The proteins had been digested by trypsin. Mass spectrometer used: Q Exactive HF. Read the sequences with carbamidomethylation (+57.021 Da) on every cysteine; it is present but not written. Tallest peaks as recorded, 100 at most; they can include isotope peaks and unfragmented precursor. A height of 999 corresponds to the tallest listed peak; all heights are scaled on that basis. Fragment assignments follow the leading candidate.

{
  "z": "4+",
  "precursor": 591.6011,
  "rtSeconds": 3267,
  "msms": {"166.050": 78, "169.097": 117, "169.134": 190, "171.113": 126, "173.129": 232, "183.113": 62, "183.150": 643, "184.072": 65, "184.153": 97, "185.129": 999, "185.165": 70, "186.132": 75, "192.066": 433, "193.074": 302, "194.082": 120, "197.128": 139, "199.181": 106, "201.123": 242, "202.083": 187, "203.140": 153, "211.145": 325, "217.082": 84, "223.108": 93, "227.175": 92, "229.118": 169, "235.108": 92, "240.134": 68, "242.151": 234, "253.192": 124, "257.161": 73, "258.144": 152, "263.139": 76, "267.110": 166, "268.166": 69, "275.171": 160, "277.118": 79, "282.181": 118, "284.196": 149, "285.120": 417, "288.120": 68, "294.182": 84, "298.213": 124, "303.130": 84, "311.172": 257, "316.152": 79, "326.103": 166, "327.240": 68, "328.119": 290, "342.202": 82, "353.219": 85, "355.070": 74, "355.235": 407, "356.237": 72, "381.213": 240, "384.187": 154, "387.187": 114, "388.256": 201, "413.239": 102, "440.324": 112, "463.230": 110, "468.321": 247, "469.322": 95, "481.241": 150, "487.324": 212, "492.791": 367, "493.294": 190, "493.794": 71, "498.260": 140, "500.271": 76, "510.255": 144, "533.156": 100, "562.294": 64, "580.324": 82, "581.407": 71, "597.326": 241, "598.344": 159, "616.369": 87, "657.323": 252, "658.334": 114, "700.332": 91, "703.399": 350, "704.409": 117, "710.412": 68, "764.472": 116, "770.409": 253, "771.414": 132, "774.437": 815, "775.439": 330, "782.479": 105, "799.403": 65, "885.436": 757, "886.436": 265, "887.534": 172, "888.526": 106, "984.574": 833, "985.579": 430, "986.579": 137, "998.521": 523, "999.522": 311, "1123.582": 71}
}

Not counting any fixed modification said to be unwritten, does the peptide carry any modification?
The answer is no.

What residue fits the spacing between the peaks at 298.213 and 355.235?
Peak-to-peak difference 57.022; matches glycine (G), residue mass 57.021.

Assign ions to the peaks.
275.171 → y(2) +QK
388.256 → y(3) +L
487.324 → y(4) +V
616.369 → y(5) +E
703.399 → y(6) +S
774.437 → y(7) +A
984.574 → y(9) +PI
492.791 → y(9)++
185.129 → b(2) +AI
298.213 → b(3) +I
355.235 → b(4) +G
468.321 → b(5) +I
581.407 → b(6) +I
782.479 → b(8) +SN
257.161 → y(2)-H2O
258.144 → y(2)-NH3
764.472 → b(8)-H2O
327.240 → a(4)
440.324 → a(5)
282.181 → internal PIA
284.196 → internal IIG
285.120 → internal NST-H2O
288.120 → internal ASE
303.130 → internal NST
311.172 → internal NPV
316.152 → internal SEV
342.202 → internal EVL
387.187 → internal ASEV
498.260 → internal PIASE
597.326 → internal PIASEV
186.132 → b(2) isotope
356.237 → b(4) isotope
469.322 → b(5) isotope
493.294 → y(9)++ isotope
493.794 → y(9)++ 2nd isotope
704.409 → y(6) isotope
775.439 → y(7) isotope
985.579 → y(9) isotope
986.579 → y(9) 2nd isotope

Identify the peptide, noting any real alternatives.
AIIGIISNPVNSTVPIASEVLQK (prob. 99%)

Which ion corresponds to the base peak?
m/z: 185.129 | Ion: b(2) | Description: the first 2 residues (AI), charge 1+

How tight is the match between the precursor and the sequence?
The calculated value is m/z 591.5941, and the resulting error is +11.9 ppm.

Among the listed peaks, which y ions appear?
y2, y3, y4, y5, y6, y7 and y9.